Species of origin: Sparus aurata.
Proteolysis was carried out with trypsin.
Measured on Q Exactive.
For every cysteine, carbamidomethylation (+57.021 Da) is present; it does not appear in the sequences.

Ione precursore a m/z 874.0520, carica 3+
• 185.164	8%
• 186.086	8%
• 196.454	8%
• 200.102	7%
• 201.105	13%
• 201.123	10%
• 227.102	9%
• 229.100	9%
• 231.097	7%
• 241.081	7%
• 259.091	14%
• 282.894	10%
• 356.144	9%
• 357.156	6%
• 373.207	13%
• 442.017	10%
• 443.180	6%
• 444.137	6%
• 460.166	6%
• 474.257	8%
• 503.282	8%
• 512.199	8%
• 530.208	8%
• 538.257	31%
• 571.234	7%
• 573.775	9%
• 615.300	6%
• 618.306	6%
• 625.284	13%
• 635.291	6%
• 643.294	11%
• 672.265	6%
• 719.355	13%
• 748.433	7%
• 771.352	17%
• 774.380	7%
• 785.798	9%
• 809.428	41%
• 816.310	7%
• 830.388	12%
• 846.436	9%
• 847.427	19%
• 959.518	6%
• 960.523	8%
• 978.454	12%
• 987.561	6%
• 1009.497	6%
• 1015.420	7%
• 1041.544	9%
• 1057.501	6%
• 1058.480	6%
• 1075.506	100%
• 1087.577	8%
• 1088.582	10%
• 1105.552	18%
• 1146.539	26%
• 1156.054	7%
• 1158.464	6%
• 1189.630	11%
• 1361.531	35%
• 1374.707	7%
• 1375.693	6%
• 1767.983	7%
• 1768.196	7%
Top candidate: SPEESIQEDSGSDIAPMQTDDQLK - fairly confident, 90%
Mods: none
Elemental formula: C106H170N28O47S
Calculated mass: 2619.1494 Da
Share of listed intensity explained: 58%
Bond coverage: 12 of 23
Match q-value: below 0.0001
From protein: Protein O-GlcNAcase (OGA, A0A671YEH8)
Protein's organism: Sparus aurata
Measured neutral mass: 2619.134 Da
Matched peaks: 201.11 [int(PM-CO)], 201.12 [int(SI)], 227.10 [int(PE)], 229.10 [int(PM)], 231.10 [int(EE-CO)], 241.08 [int(EE-H2O)], 259.09 [int(EE)], 356.14 [int(PEE)], 357.16 [int(PMQ)], 443.18 [b4+], 460.17 [int(QEDS)], 503.28 [y4+], 512.20 [b5-H2O+], 530.21 [b5+], 538.26 [y9++], 573.78 [y10++], 615.30 [a6+], 618.31 [y5+], 625.28 [b6-H2O+], 643.29 [b6+], 719.36 [y6+], 771.35 [b7+], 830.39 [y7-NH3+], 978.45 [y8+], 1015.42 [b9+], 1057.50 [y9-H2O+], 1058.48 [y9-NH3+], 1075.51 [y9+], 1146.54 [y10+], 1361.53 [b13+]